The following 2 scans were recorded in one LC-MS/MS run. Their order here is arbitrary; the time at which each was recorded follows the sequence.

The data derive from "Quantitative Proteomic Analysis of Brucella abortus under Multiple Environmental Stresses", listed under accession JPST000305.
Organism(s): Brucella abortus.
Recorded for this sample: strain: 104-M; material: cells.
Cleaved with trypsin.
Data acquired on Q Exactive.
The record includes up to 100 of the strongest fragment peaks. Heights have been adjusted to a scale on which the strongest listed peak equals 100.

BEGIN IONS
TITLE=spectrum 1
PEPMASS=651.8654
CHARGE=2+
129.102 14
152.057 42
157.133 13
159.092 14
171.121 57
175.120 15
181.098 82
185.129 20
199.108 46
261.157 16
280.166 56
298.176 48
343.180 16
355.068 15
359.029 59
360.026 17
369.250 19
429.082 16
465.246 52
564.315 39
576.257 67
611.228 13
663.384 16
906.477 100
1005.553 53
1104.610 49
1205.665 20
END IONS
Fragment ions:
261.157	y2
465.246	y4
564.315	y5
663.384	y6
906.477	y8
1005.553	y9
1104.610	y10
1205.665	y11
199.108	b2
298.176	b3
129.102	y1-H2O
181.098	b2-H2O
280.166	b3-H2O
343.180	VGW internal
159.092	imm W
Match: PTVVGWVVGFNK
Reliability: confident
Recorded at 65.4 min

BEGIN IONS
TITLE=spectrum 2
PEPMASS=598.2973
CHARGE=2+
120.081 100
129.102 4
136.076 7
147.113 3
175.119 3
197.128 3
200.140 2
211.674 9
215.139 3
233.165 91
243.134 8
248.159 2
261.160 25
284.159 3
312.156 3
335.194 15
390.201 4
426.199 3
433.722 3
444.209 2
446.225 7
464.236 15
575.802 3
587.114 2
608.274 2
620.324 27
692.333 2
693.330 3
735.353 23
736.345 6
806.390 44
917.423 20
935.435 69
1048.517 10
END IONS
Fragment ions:
147.113	y1
248.159	y2
335.194	y3
464.236	y4
620.324	y6
735.353	y7
806.390	y8
935.435	y9
1048.517	y10
261.160	b2
390.201	b3
129.102	y1-H2O
446.225	y4-H2O
917.423	y9-H2O
233.165	a2
215.139	LE-CO internal
243.134	LE internal
120.081	imm F
Match: FLEAN(deam)GVESTK
Reliability: confident
Recorded at 33.5 min